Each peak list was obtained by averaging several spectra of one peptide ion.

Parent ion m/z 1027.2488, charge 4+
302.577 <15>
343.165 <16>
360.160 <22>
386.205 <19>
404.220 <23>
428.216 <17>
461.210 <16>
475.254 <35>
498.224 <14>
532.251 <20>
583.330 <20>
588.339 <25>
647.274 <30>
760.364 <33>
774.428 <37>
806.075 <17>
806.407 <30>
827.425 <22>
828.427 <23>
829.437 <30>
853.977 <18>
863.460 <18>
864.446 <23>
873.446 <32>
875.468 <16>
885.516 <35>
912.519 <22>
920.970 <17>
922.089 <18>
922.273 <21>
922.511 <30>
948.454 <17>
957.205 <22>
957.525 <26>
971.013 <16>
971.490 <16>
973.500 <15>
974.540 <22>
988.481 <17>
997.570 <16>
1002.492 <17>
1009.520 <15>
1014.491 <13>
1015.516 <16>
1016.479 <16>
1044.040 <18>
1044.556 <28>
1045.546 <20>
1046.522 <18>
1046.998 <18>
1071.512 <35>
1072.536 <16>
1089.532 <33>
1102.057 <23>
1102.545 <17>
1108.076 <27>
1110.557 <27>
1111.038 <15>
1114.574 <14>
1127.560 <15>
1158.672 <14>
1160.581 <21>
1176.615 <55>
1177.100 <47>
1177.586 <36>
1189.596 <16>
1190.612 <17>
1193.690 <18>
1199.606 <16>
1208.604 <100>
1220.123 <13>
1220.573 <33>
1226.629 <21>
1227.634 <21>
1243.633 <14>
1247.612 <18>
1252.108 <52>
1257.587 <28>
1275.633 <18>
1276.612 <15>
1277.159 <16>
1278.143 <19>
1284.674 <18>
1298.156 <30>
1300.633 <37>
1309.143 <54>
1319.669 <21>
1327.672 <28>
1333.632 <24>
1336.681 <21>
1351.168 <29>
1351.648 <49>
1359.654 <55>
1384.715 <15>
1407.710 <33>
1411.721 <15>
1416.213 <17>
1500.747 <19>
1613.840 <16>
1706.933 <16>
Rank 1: MLDTADLLDTWLTNSPVQM[Oxidation]EDEQREALSLWLAEQK (very strong, 99%)
Mods: oxidation on M19 | Share of listed intensity explained: 55% | Cleavages seen: 21 of 34 | Protein match: Uncharacterized protein YebG (yebG, P0ACY9) | Protein positions: 31-65
Ion assignments: b3 360.160, y3-18 386.205, y3 404.220, b4 461.210, y4 475.254, b5 532.251, y5 588.339, b6 647.274, b7 760.364, y6 774.428, y20(3+) 806.075, y20(3+) 13C 806.407, b8 873.446, y8-17 957.525, y8 974.540, b9 988.481, y17(2+) 1046.522, b10-18 1071.512, b10 1089.532, y18-17(2+) 1102.057, y18-17(2+) 13C 1102.545, y18(2+) 1110.557, y10 1158.672, y20-64(2+) 1176.615, y20-64(2+) 13C 1177.100, y20-64(2+) 13C2 1177.586, y20-18(2+) 1199.606, y20(2+) 1208.604, y21-64(2+) 1220.123, y21-17(2+) 1243.633, a11 1247.612, y21(2+) 1252.108, b11-18 1257.587, b11 1275.633, y22-64(2+) 1277.159, y22-17(2+) 1300.633, y22(2+) 1309.143, y23-64(2+) 1327.672, y23-17(2+) 1351.168, y23-17(2+) 13C 1351.648, y23(2+) 1359.654, y24-17(2+) 1407.710, y24(2+) 1416.213, y25-17(2+) 1500.747

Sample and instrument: The sample was obtained from Escherichia coli. The fragments were produced by HCD.